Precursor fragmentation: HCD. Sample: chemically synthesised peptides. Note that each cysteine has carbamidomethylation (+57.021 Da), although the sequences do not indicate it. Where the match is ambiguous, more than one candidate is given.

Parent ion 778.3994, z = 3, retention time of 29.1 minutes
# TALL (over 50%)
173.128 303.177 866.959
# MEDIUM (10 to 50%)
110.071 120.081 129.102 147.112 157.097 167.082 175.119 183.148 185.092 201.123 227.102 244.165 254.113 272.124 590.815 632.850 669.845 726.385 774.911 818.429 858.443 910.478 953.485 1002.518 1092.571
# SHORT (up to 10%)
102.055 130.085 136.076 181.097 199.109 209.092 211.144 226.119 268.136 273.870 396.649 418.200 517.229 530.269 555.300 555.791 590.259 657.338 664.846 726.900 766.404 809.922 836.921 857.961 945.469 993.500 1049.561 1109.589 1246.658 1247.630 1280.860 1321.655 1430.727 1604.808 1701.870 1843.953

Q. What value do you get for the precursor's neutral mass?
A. 2332.176 Da. Working: subtract the proton mass 1.00728 from the m/z, then multiply by 3.

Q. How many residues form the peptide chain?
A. Length: 22 residues.

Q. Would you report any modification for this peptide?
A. No, none.

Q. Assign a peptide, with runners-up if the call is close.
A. SLEPSSPSPLGTAPHTSLRDQR
Est. probability: 99%

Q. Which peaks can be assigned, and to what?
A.
| m/z | ion |
|---|---|
| 102.055 | immonium E |
| 110.071 | immonium H |
| 157.097 | PS-CO internal |
| 167.082 | PS-H2O internal |
| 173.128 | a2 |
| 175.119 | y1 |
| 183.148 | PL-CO internal |
| 185.092 | PS internal |
| 199.109 | EP-CO internal |
| 201.123 | b2 |
| 209.092 | EP-H2O internal |
| 211.144 | PL internal |
| 227.102 | EP internal |
| 254.113 | PSS-H2O internal |
| 272.124 | PSS internal |
| 303.177 | y2 |
| 418.200 | y3 |
| 555.300 | y9++ |
| 590.815 | y10++ |
| 669.845 | y12++ |
| 726.385 | y13++ |
| 766.404 | y14-NH3++ |
| 774.911 | y14++ |
| 809.922 | y15-NH3++ |
| 818.429 | y15++ |
| 857.961 | y16-H2O++ |
| 858.443 | y7-NH3 |
| 866.959 | y16++ |
| 910.478 | y17++ |
| 945.469 | y18-NH3++ |
| 993.500 | y19-H2O++ |
| 1002.518 | y19++ |
| 1092.571 | y9-NH3 |
| 1109.589 | y9 |
| 1321.655 | b14 |

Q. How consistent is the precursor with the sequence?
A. Since the calculated m/z is 778.3997, the error works out to -0.3 ppm.